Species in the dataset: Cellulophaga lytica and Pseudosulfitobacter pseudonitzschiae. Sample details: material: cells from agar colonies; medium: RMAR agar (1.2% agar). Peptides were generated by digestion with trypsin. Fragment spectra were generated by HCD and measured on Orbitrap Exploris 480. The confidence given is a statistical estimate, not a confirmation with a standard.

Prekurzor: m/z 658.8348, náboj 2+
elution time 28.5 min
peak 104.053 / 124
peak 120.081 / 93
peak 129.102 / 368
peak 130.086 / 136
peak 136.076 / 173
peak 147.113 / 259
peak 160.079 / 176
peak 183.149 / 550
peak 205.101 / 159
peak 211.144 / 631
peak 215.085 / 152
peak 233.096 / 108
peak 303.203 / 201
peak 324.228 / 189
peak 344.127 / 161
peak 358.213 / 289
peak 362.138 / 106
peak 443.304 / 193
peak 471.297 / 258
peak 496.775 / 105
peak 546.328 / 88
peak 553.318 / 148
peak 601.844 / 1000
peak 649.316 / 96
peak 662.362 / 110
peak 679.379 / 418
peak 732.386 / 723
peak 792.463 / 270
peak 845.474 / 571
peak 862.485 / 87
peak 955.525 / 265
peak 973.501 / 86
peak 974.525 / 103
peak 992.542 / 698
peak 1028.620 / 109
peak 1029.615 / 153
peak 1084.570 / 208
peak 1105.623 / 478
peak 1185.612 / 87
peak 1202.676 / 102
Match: MTEYLGYNVVK
Certainty: 99%
Formula: C60H93N13O18S
Precursor mass error: +5.2 ppm
Backbone bonds with an ion: 6 of 10
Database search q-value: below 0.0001
From protein: Pseudouridine synthase (Celly_2514, F0RI50)
Taxon: Cellulophaga lytica
Stretches of unproven order: G6-V10
Labelled peaks:
y6: 679.379
y1-H2O: 129.102
y7: 792.463
y8: 955.525
y1: 147.113
y9: 1084.570
imm(Y): 136.076
b3-H2O: 344.127
a2: 205.101
b2-H2O: 215.085
y1-NH3: 130.086
imm(M): 104.053
b2: 233.096
b3: 362.138
y10: 1185.612
Likely co-fragmented peptide: LPLFIGEKDGVK (2+, m/z 658.39): b2 211.144, y3 303.203, b3 324.228, b4 471.297, y5 546.328, y7 732.386, y8 845.474, y9 992.542, y10 1105.623, y11 1202.676